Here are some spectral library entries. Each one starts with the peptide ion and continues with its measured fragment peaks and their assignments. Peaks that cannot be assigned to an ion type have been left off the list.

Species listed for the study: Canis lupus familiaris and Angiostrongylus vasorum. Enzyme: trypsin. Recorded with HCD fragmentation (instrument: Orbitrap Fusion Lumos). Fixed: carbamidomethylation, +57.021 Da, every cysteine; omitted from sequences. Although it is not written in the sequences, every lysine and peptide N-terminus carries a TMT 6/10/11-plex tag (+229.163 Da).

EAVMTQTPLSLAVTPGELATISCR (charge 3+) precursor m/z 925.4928
155.081,"42" (internal PG)
175.118,"65" (y1+)
183.149,"152" (internal PL-CO)
201.123,"102" (internal LS)
211.144,"109" (internal PL)
212.102,"67" (internal TQ-H2O)
230.113,"77" (internal TQ)
230.170,"43" (cleaved tag)
272.160,"82" (internal SLA)
280.165,"442" (internal PLS-H2O)
284.124,"182" (internal PGE)
298.176,"172" (internal PLS)
359.212,"86" (b1+)
369.213,"55" (internal AVTP)
397.207,"89" (internal PGEL)
405.155,"64" (y3-NH3+)
411.259,"36" (internal PLSL)
422.181,"114" (y3+)
430.249,"157" (b2+)
468.244,"45" (internal PGELA)
482.297,"45" (internal PLSLA)
529.318,"397" (b3+)
569.292,"48" (internal PGELAT)
636.313,"96" (y5+)
660.358,"489" (b4+)
707.350,"137" (y6+)
743.395,"98" (b5-H2O+)
761.406,"287" (b5+)
820.433,"175" (y7+)
861.469,"84" (a6+)
871.453,"120" (b6-H2O+)
889.464,"512" (b6+)
949.476,"58" (y8+)
962.516,"95" (a7+)
972.500,"216" (b7-H2O+)
990.511,"1000" (b7+)
1006.497,"118" (y9+)
1085.542,"48" (y10-H2O+)
1086.528,"68" (y10-NH3+)
1103.550,"986" (y10+)
1200.646,"66" (b9+)
1204.597,"434" (y11+)
1269.668,"118" (b10-H2O+)
1303.665,"285" (y12+)
1374.702,"220" (y13+)
1487.785,"46" (y14+)
1574.817,"53" (y15+)
How sure: very high, 99%